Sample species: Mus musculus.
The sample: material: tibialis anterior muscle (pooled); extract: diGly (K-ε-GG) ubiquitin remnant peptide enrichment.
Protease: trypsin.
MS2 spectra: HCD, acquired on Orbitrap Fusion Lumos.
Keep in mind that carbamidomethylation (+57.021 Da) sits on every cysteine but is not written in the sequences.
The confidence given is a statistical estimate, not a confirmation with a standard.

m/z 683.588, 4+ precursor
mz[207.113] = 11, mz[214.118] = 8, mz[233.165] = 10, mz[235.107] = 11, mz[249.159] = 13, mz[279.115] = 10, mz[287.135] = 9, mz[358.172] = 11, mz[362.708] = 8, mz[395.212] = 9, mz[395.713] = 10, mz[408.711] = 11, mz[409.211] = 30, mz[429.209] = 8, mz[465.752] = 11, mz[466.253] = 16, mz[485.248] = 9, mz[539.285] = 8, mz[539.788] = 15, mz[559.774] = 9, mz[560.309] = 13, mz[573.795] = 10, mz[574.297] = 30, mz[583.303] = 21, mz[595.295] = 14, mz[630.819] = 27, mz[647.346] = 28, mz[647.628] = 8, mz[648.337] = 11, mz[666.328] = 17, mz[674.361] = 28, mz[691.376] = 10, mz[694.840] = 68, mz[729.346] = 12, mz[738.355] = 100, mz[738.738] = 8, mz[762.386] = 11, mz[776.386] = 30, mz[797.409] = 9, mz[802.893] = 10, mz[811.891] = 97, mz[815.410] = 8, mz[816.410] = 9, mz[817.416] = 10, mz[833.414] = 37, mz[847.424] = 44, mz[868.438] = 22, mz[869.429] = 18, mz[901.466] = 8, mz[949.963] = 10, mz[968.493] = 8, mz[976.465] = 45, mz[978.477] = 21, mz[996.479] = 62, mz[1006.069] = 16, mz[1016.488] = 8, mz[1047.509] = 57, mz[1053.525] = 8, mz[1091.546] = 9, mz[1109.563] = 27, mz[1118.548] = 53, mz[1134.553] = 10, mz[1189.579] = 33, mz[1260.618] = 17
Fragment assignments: 560.309: y(7)+, 647.346: y(8)+ +S, 776.386: y(9)+ +E, 847.424: y(10)+ +A, 976.465: y(11)+ +E, 1047.509: y(12)+ +A, 1118.548: y(13)+ +A, 559.774: y(13)++, 1189.579: y(14)+ +A, 595.295: y(14)++, 1260.618: y(15)+ +A, 666.328: y(16)++ +A, 694.840: y(17)++ +G, 738.355: y(18)++ +S, 811.891: y(19)++ +F, 868.438: y(20)++ +L, 949.963: y(21)++ +Y, 762.386: b(6)+, 833.414: b(7)+ +A, 996.479: b(8)+ +Y, 1109.563: b(9)+ +L, 978.477: b(19)++, 729.346: y(18)-H2O++, 802.893: y(19)-H2O++, 815.410: b(7)-H2O+, 1091.546: b(9)-H2O+, 869.429: b(17)-H2O++, 207.113: int AY-CO, 214.118: int AAA, 235.107: int AY, 287.135: int SGAA
Ranking:
1. SSMK[GG]TLAYLFSGAAAAAEAESGGGGGKK [0.99]
PTMs: a diglycine remnant of ubiquitin on K4
Monoisotopic mass: 2730.3283 Da
Intensity explained: 69%
Bond coverage: 16 of 27
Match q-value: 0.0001
Protein: Myosin-1 (Myh1, Q5SX40)
Observed mass: 2730.323 Da